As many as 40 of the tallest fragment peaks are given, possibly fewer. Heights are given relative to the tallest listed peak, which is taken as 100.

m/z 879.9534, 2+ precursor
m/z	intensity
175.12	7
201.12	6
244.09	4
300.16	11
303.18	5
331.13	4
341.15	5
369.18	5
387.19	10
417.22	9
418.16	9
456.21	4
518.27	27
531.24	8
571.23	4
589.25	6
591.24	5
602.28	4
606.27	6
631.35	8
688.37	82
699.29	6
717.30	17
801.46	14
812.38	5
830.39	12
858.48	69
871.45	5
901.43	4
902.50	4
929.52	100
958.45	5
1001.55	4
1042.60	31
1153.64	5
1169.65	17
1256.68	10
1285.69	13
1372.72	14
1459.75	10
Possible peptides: {"ADISSDQIAGIGITNQR": "confident"}
Molecular formula: C72H123N23O28
Calculated mass: 1757.8908 Da
Bonds covered: 14 of 16
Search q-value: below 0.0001
Protein: Glycerol kinase (glpK, Q7MYB6)
Position in protein: 68-84
Order not shown by the fragments: A1-I3
Ion assignments: y9 = 929.52; y6 = 688.37; y8 = 858.48; y10 = 1042.60; y4 = 518.27; b7 = 717.30; y7 = 801.46; y13 = 1372.72; y12 = 1285.69; b8 = 830.39; b3 = 300.16; y14 = 1459.75; b4 = 387.19; int(SSDQ) = 418.16; y3 = 417.22; y5 = 631.35; y1 = 175.12; b6 = 589.25; b7-H2O = 699.29; int(IS) = 201.12; y11-NH3 = 1153.64; b10 = 958.45; y2 = 303.18; b8-H2O = 812.38; b4-H2O = 369.18; parent-NH3(2+) = 871.45; int(DQ) = 244.09; b5-H2O = 456.21; b9 = 901.43; int(SDQ) = 331.13; b6-H2O = 571.23
Probable co-eluting peptide: DPQYSPAVAGDNAITLK (2+), giving b3 = 341.15; b5 = 591.24; y9 = 902.50; y10 = 1001.55; y12 = 1169.65; y13 = 1256.68

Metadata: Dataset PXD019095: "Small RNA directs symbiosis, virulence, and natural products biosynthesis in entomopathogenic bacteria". Material from Photorhabdus laumondii was analysed. The proteins were cleaved with trypsin. Tandem mass spectra were obtained on Q Exactive.